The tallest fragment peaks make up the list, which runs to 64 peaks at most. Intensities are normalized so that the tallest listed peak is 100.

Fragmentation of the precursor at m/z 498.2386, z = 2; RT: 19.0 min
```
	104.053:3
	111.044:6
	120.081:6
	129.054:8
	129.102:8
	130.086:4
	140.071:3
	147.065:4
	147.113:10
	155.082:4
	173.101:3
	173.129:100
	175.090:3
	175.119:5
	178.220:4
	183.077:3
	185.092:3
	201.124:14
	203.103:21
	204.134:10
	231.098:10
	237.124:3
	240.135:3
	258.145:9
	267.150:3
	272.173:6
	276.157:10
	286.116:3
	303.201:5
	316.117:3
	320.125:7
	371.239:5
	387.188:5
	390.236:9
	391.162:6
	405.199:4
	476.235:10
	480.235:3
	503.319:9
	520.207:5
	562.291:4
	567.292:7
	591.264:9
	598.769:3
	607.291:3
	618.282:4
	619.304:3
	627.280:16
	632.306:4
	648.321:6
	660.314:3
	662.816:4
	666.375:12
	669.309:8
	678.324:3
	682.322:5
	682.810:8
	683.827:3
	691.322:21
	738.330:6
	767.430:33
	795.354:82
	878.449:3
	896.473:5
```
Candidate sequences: {"SIGFDAEEK": 0.99}
Error: +1.9 ppm
Share of listed intensity explained: 50%
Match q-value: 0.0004
Stretches of unproven order: S1-I2
Assignments: y1+ 147.113; y2+ 276.157; y3+ 405.199; y4+ 476.235; y5+ 591.264; y6+ 738.330; y7+ 795.354; b2+ 201.124; b3+ 258.145; y1-H2O+ 129.102; y1-NH3+ 130.086; y3-H2O+ 387.188; b3-H2O+ 240.135; a2+ 173.129; int(DAE) 316.117; int(GFD) 320.125; int(GFDA) 391.162; immonium F 120.081

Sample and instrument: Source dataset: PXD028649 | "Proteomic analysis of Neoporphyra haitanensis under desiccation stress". The specimen is from Pyropia haitanensis. Sample details: material: thalli; treatment: desiccation to 5% relative water content. Proteins were proteolysed with trypsin. These are HCD spectra acquired on Orbitrap Fusion Lumos.